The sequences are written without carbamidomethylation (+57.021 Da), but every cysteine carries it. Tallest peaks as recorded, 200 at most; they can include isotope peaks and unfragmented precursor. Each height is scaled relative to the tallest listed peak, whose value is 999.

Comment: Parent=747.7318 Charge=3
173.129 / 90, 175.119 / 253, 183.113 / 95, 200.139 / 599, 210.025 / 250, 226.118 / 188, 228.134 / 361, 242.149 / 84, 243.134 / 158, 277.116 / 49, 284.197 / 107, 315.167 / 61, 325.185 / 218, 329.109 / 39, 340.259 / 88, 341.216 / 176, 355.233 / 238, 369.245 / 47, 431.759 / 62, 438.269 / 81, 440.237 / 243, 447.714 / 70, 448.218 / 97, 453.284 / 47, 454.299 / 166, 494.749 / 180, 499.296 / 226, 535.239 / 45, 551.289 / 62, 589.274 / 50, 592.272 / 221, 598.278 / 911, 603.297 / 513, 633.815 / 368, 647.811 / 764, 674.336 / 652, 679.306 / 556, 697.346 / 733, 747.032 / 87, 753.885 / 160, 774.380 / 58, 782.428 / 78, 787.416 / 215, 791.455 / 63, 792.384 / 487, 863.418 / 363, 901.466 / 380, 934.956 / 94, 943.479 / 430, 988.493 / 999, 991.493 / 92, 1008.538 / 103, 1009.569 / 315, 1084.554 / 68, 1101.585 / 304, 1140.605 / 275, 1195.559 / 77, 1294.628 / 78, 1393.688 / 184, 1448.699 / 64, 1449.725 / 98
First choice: NIKPQVLSEMISNLAYQHR (very high)
Mods: none; Precursor error: -0.0 ppm; Share of listed intensity explained: 48%; Taxon: Caenorhabditis elegans
Annotation: 175.119 -> y1, 440.237 -> y3, 603.297 -> y4, 674.336 -> y5, 787.416 -> y6, 901.466 -> y7, 988.493 -> y8, 494.749 -> y8(2+), 1101.585 -> y9, 551.289 -> y9(2+), 1448.699 -> y12, 943.479 -> y16(2+), 228.134 -> b2, 453.284 -> b4, 1009.569 -> b9, 1140.605 -> b10, 1084.554 -> y9-NH3, 934.956 -> y16-NH3(2+), 431.759 -> b8-H2O(2+), 200.139 -> a2, 226.118 -> internal PQ, 315.167 -> internal ISN, 325.185 -> internal PQV, 341.216 -> internal QVL, 438.269 -> internal PQVL

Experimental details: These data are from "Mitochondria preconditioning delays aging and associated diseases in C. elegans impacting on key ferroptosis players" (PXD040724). Organism(s): Caenorhabditis elegans. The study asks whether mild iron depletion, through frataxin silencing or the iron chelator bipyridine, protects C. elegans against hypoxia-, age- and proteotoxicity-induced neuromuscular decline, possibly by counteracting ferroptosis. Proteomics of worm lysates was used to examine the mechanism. Recorded for this sample: material: whole worms; extract: tryptic digest of worm lysate. The protein sample was treated with trypsin for digestion. What were the spectra measured on? Q Exactive.